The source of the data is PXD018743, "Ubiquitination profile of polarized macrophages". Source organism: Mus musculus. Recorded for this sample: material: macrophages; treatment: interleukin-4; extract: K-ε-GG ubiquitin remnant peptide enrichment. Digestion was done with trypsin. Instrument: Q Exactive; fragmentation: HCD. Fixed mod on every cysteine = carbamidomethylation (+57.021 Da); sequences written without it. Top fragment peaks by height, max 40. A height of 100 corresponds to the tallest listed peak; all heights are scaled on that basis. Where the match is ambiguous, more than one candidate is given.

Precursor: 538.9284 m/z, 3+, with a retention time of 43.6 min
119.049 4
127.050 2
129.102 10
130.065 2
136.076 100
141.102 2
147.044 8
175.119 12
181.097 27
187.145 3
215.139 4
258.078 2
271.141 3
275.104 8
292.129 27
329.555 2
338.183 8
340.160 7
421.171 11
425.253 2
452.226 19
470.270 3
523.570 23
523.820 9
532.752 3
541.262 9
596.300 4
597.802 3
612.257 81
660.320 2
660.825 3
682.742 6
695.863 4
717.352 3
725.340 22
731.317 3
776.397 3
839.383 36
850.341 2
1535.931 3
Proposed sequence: YQELK[GG]NICNYR
Chance of being right: 0.99
Modified residues: a diglycine remnant of ubiquitin on K5; Share of listed intensity explained: 71%; Bond coverage: 9 of 10; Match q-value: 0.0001; Precursor neutral mass: 1613.763 Da
Interpreted peaks:
* 136.076 = imm. Y
* 175.119 = y1
* 275.104 = b2-NH3
* 292.129 = b2
* 338.183 = y2
* 421.171 = b3
* 452.226 = y3
* 470.270 = LK[GG]N internal
* 532.752 = y7-NH3^2+
* 541.262 = y7^2+
* 597.802 = y8^2+
* 612.257 = y4
* 717.352 = y10-H2O^2+
* 725.340 = y5
* 776.397 = b5
* 839.383 = y6